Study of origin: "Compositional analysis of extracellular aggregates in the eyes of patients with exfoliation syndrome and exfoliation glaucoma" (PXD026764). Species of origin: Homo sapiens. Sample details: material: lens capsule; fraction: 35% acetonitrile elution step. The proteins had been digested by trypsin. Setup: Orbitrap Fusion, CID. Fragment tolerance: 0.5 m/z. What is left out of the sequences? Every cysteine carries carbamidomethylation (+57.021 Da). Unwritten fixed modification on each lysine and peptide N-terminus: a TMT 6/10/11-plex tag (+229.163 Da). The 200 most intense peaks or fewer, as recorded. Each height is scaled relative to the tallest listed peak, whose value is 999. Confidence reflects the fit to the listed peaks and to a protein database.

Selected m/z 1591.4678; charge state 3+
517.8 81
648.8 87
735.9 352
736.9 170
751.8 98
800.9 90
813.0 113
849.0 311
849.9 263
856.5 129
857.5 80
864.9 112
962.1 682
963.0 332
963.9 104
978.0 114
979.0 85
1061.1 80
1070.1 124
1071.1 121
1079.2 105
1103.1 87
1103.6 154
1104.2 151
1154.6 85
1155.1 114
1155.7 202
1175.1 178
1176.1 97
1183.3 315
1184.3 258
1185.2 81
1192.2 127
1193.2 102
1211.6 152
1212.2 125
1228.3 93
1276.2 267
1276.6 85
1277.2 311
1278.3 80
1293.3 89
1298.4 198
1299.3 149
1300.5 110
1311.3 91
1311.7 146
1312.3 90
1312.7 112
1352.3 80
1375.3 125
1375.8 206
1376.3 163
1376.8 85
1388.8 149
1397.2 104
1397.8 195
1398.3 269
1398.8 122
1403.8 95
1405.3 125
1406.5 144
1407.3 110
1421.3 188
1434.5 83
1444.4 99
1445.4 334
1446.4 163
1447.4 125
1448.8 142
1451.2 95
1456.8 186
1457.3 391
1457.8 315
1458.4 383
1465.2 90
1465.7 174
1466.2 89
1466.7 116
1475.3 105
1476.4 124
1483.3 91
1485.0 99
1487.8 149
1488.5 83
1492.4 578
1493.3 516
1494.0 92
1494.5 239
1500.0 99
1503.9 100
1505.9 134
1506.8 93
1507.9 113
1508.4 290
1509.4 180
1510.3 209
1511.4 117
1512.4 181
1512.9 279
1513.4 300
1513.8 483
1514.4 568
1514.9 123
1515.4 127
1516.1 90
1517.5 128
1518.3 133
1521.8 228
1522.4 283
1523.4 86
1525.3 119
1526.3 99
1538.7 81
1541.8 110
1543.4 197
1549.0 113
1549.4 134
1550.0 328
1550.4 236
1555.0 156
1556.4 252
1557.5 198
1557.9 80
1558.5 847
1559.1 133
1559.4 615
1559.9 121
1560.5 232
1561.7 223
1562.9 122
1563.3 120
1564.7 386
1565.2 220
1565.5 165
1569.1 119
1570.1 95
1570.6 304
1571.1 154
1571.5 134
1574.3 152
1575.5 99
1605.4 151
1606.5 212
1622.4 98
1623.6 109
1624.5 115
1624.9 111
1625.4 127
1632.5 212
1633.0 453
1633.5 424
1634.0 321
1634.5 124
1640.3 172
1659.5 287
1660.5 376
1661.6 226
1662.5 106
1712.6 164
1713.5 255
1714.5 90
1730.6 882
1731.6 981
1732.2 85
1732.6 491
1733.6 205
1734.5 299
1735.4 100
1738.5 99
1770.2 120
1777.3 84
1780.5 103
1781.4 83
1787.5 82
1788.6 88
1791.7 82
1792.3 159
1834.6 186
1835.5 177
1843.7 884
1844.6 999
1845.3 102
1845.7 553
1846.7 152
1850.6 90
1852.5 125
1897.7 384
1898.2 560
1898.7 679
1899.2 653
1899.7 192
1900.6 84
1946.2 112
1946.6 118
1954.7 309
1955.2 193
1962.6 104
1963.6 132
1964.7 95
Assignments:
  735.9 y6
  736.9 y6 M+1
  849.0 y7
  962.1 y8
  963.0 y8 M+1
  1183.3 b8
  1184.3 b8 M+1
  1298.4 b9
  1299.3 b9 M+1
  1405.3 y12
  1445.4 b10
  1446.4 b10 M+1
  1492.4 y13
  1493.3 y13 M+1
  1558.5 b11
  1659.5 b12
  1712.6 b13-H2O
  1730.6 b13
  1731.6 b13 M+1
  1733.6 y15
  1834.6 y16
  1835.5 y16 M+1
  1843.7 b14
  1844.6 b14 M+1
  1962.6 y17
  1963.6 y17 M+1
Candidate peptides: {"LDNLQQEIDFLTALYQAELSQM[Oxidation]QTQISETNVILSMDNNR": "75%", "LDNLQQEIDFLTALYQAELSQMQTQISETNVILSM[Oxidation]DNNR": "15%"}
Source protein: Keratin, type II cytoskeletal 1 (KRT1, P04264)
Residues: 305-343
Organism: Homo sapiens
Neutral mass: 4771.382 Da